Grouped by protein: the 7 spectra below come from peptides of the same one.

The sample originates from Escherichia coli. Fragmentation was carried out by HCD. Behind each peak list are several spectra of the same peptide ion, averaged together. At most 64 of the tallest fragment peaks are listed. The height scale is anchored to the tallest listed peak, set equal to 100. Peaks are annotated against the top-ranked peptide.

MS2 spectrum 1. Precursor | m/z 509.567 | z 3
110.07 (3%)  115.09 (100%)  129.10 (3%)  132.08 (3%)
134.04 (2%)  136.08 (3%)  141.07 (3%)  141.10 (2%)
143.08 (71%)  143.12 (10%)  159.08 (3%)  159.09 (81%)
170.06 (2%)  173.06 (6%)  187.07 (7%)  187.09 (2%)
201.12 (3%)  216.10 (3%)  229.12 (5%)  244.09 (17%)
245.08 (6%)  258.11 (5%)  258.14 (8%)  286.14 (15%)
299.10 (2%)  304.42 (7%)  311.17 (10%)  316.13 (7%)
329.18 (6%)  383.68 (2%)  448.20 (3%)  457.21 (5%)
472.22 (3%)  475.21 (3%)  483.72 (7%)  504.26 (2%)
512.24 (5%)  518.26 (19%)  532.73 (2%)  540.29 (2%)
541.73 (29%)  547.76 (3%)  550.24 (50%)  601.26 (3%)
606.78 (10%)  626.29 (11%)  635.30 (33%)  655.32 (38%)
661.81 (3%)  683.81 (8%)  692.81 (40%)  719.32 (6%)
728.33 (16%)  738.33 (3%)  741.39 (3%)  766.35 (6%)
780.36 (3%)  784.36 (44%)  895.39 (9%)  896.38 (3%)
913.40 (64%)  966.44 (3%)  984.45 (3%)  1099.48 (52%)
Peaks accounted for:
110.07: imm. H
115.09: a2
134.04: y1
143.08: b2
159.08: internal AD-CO
159.09: imm. W
173.06: internal DG
187.07: internal AD
201.12: internal VE-CO
229.12: internal VE
244.09: internal ADG
245.08: y2-H2O
258.11: b3
286.14: internal DGL
316.13: internal WE
383.68: y6-H2O++
448.20: y7-H2O++
457.21: y7++
472.22: internal DGLW
518.26: y4
541.73: y8-NH3++
550.24: y8++
606.78: y9++
626.29: y10-H2O++
635.30: y10++
655.32: y5
683.81: y11-H2O++
692.81: y11++
719.32: y12-H2O++
728.33: y12++
766.35: y6-H2O
784.36: y6
895.39: y7-H2O
896.38: y7-NH3
913.40: y7
1099.48: y8
Putative peptide: AADGLWEEHRVED [99%]

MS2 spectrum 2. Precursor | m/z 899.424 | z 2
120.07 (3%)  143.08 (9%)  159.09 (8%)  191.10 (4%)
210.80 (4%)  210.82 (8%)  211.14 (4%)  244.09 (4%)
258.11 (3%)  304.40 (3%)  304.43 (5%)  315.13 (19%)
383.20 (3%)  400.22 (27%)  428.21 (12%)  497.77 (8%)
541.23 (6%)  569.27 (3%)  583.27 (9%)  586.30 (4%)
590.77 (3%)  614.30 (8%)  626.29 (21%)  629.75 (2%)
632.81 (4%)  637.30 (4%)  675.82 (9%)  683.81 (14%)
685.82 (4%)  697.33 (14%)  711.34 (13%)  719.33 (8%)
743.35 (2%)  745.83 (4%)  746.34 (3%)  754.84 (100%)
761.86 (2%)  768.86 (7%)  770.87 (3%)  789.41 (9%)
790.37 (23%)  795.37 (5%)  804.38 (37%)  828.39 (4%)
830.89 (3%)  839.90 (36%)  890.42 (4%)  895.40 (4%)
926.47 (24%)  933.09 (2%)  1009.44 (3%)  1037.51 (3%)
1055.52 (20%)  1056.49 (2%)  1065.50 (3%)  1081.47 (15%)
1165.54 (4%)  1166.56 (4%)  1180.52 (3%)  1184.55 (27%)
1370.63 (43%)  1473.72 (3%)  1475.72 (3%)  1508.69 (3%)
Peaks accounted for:
120.07: y1
143.08: b2
159.09: imm. W
191.10: y2
244.09: internal ADG
258.11: b3
315.13: b4
400.22: a5
428.21: b5
583.27: b10++
586.30: a6
614.30: b6
632.81: b11++
685.82: y11++
697.33: b12++
743.35: b7
745.83: b13-H2O++
754.84: b13++
761.86: y13-H2O++
770.87: y13++
789.41: y7
795.37: b14-H2O++
804.38: b14++
828.39: y14++
830.89: b15-H2O++
839.90: b15++
890.42: p-H2O++
926.47: y8
1009.44: b9
1037.51: y9-H2O
1055.52: y9
1165.54: b10
1166.56: y10-H2O
1184.55: y10
1370.63: y11
1508.69: b13
Putative peptide: AADGLWEEHRVEDVAT [99%]

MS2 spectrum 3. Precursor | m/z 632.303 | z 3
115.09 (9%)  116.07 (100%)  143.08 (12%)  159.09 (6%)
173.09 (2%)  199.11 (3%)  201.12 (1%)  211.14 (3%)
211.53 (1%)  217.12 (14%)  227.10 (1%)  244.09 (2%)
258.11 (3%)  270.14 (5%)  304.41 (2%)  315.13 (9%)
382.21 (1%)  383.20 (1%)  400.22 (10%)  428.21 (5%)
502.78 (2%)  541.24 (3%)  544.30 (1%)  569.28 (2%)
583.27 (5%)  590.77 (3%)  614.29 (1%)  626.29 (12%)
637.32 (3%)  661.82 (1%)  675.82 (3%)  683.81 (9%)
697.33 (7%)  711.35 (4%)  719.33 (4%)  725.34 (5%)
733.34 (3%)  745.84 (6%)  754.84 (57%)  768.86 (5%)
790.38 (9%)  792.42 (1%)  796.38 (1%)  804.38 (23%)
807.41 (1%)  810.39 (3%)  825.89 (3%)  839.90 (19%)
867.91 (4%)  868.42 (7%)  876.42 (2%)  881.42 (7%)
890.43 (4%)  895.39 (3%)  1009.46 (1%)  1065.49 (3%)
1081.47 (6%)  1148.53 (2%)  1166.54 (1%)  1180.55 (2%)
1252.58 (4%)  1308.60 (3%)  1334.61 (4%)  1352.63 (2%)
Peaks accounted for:
115.09: a2
116.07: y1
143.08: b2
159.09: imm. W
173.09: internal AT
199.11: y2-H2O
217.12: y2
244.09: internal ADG
258.11: b3
270.14: y3-H2O
315.13: b4
400.22: a5
428.21: b5
583.27: b10++
614.29: b6
626.29: p-H2O+++
697.33: b12++
745.84: b13-H2O++
754.84: b13++
804.38: b14++
810.39: y14-H2O++
839.90: b15++
867.91: y15-H2O++
868.42: y15-H2O++ isotope
881.42: b16-H2O++
890.43: b16++
Putative peptide: AADGLWEEHRVEDVATP [99%]

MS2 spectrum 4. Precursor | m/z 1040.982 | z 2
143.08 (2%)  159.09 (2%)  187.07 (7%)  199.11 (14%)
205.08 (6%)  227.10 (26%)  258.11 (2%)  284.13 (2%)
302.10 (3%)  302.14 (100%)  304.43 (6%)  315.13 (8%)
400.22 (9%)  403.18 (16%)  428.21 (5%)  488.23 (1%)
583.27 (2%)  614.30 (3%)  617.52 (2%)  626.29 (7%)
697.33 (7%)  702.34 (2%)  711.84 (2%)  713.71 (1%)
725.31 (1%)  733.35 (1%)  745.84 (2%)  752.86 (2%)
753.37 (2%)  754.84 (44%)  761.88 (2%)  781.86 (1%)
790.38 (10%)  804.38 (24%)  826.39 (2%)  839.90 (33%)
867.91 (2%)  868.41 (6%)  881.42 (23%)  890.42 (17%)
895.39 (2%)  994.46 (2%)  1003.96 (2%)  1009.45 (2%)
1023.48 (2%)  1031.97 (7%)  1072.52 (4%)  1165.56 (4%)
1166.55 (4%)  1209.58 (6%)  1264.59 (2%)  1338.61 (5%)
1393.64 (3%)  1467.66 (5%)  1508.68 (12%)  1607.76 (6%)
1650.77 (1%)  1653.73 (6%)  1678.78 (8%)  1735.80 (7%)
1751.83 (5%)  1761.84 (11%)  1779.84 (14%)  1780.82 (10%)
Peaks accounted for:
143.08: b2
159.09: imm. W
187.07: y2-H2O
199.11: internal TP
205.08: y2
227.10: internal PE
258.11: b3
284.13: y3-H2O
302.14: y3
315.13: b4
400.22: a5
403.18: y4
428.21: b5
583.27: b10++
614.30: b6
697.33: b12++
725.31: b7-H2O
745.84: b13-H2O++
754.84: b13++
804.38: b14++
839.90: b15++
881.42: b16-H2O++
890.42: b16++
994.46: b18-H2O++
1009.45: b9
1031.97: p-H2O++
1072.52: y10
1165.56: b10
1166.55: b10 isotope
1209.58: y11
1264.59: b11
1338.61: y12
1393.64: b12
1467.66: y13
1508.68: b13
1607.76: b14
1650.77: a15
1653.73: y14
1678.78: b15
1751.83: a16
1761.84: b16-H2O
1779.84: b16
1780.82: b16 isotope
Putative peptide: AADGLWEEHRVEDVATPEG [99%]

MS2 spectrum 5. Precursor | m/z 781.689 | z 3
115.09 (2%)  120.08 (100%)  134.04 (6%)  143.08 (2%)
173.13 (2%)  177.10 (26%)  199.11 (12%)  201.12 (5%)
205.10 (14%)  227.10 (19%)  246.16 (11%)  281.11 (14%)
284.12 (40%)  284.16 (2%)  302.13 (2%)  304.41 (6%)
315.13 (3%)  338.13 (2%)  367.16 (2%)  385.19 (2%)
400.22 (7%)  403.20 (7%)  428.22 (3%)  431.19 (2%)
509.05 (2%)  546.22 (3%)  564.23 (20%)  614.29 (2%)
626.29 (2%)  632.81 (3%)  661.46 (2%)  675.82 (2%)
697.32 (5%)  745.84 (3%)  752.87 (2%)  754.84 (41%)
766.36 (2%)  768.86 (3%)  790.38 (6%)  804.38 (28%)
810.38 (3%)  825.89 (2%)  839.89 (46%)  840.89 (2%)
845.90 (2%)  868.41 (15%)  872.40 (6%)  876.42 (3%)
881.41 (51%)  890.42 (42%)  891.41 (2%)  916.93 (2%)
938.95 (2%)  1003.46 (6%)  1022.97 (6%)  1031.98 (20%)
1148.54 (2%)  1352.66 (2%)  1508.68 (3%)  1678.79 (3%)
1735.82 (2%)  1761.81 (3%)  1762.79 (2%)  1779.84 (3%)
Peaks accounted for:
115.09: a2
120.08: imm. F
134.04: y1
143.08: b2
177.10: internal GF-CO
199.11: internal TP
205.10: internal GF
227.10: internal PE
281.11: y2
284.12: internal PEG
315.13: b4
338.13: y3
400.22: a5
428.22: b5
431.19: internal PEGF
546.22: y5-H2O
564.23: y5
614.29: b6
632.81: b11++
697.32: b12++
745.84: b13-H2O++
754.84: b13++
804.38: b14++
839.89: b15++
881.41: b16-H2O++
890.42: b16++
938.95: b17++
1003.46: b18++
1022.97: b19-H2O++
1031.98: b19++
1508.68: b13
1678.79: b15
1761.81: b16-H2O
1762.79: b16-NH3
1779.84: b16
Putative peptide: AADGLWEEHRVEDVATPEGFD [99%]

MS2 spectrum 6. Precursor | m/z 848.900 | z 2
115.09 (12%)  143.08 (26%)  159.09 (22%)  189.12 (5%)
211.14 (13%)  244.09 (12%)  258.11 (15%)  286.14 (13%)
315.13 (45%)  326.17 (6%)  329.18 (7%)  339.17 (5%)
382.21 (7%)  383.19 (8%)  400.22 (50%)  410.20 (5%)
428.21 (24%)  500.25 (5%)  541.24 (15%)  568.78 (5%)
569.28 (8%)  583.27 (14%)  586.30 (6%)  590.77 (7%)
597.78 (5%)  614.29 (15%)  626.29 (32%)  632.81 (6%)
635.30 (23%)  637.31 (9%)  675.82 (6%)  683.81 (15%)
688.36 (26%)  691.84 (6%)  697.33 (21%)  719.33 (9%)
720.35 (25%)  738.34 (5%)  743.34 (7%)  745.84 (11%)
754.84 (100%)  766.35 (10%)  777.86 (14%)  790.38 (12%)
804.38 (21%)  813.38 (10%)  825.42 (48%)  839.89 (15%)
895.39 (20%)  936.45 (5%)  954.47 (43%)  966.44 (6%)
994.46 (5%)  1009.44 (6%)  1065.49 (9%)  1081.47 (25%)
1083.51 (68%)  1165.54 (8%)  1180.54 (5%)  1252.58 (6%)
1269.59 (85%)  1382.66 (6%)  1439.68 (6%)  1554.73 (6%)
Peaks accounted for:
115.09: a2
143.08: b2
159.09: imm. W
189.12: y2
244.09: internal ADG
258.11: b3
286.14: y3-H2O
315.13: b4
400.22: a5
410.20: b5-H2O
428.21: b5
500.25: internal RVED
583.27: b10++
586.30: a6
614.29: b6
626.29: y10-H2O++
632.81: b11++
635.30: y10++
688.36: y6
691.84: y11++
697.33: b12++
720.35: y12++
743.34: b7
745.84: b13-H2O++
754.84: b13++
777.86: y13++
804.38: b14++
813.38: y14++
825.42: y7
839.89: p-H2O++
936.45: y8-H2O
954.47: y8
1009.44: b9
1083.51: y9
1165.54: b10
1269.59: y10
1382.66: y11
1554.73: y13
Putative peptide: AADGLWEEHRVEDVA [99%]

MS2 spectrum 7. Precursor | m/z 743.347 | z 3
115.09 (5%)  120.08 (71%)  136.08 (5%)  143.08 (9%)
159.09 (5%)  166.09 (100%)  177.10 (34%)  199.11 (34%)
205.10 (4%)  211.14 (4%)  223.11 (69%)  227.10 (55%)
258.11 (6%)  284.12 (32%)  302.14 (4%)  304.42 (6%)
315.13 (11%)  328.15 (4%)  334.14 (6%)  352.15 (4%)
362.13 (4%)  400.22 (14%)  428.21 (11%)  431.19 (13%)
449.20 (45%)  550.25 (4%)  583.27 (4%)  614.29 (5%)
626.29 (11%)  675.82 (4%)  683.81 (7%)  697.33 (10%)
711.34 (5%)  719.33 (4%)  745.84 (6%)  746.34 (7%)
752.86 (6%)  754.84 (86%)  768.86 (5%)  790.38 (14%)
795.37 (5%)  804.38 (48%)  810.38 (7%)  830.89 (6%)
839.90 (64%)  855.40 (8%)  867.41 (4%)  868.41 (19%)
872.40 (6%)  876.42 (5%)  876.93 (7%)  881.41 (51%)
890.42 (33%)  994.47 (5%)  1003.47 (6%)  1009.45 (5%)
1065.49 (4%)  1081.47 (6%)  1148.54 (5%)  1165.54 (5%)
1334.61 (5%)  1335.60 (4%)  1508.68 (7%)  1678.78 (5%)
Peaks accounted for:
115.09: a2
120.08: imm. F
143.08: b2
159.09: imm. W
166.09: y1
199.11: internal TP
205.10: y2-H2O
223.11: y2
227.10: internal PE
258.11: b3
284.12: internal PEG
315.13: b4
328.15: internal TPE
334.14: y3-H2O
352.15: y3
400.22: a5
428.21: b5
431.19: y4-H2O
449.20: y4
550.25: y5
583.27: b10++
614.29: b6
697.33: b12++
745.84: b13-H2O++
746.34: b13-NH3++
754.84: b13++
795.37: b14-H2O++
804.38: b14++
830.89: b15-H2O++
839.90: b15++
881.41: b16-H2O++
890.42: b16++
994.47: b18-H2O++
1003.47: b18++
1165.54: b10
1508.68: b13
1678.78: b15
Putative peptide: AADGLWEEHRVEDVATPEGF [99%]

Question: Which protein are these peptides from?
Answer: NAD-dependent protein deacylase (cobB, P75960).

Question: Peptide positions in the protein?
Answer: AADGLWEEHRVED (62-74), AADGLWEEHRVEDVA (62-76), AADGLWEEHRVEDVAT (62-77), AADGLWEEHRVEDVATP (62-78), AADGLWEEHRVEDVATPEG (62-80), AADGLWEEHRVEDVATPEGF (62-81), AADGLWEEHRVEDVATPEGFD (62-82).

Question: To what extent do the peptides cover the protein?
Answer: Sequence coverage: 21/279 residues, 8%.